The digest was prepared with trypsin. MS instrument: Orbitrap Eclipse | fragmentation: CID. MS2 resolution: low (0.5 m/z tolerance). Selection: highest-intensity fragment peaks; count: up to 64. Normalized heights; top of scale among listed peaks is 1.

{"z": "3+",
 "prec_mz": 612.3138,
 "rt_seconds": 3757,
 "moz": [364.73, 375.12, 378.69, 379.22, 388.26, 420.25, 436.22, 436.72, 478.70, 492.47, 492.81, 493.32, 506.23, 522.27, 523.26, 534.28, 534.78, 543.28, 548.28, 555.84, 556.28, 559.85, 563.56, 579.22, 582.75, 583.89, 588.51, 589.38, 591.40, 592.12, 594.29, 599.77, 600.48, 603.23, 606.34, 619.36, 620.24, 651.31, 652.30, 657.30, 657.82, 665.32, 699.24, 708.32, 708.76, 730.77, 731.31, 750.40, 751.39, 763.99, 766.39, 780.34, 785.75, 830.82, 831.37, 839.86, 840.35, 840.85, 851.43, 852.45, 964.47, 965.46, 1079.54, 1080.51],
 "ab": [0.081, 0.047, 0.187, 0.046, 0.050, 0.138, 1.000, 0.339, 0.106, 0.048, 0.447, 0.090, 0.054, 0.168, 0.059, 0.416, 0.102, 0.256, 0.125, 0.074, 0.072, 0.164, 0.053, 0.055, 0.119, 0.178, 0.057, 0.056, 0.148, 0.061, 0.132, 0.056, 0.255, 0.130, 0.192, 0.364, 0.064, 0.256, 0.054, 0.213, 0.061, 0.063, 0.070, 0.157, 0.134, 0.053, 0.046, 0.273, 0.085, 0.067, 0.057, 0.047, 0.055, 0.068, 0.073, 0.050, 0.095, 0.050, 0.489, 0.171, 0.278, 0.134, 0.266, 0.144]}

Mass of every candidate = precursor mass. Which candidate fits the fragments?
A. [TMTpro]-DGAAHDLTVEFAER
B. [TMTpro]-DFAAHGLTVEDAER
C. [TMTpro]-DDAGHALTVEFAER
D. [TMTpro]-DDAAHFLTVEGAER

[TMTpro]-DGAAHDLTVEFAER, listed as A. b and y ions with a match: 19 for A, 9 for B, 17 for C and 10 for D.

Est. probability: 99%
Fragment assignments: {"y3": 375.12, "y4": 522.27, "y5": 651.31, "y6": 750.40, "y7": 851.43, "y8": 964.47, "y9": 1079.54, "y13^2": 708.32, "b1": 420.25, "b3": 548.28, "b4": 619.36, "b5^2": 378.69, "b6^2": 436.22, "b7^2": 492.81, "b8^2": 543.28, "b10^2": 657.30, "b12^2": 766.39, "b8-H2O^2": 534.28, "b9-H2O^2": 583.89, "parent-H2O^3": 606.34, "y4 M+1": 523.26, "b4 M+1": 620.24, "y5 M+1": 652.30, "y6 M+1": 751.39, "y7 M+1": 852.45, "y8 M+1": 965.46, "y9 M+1": 1080.51}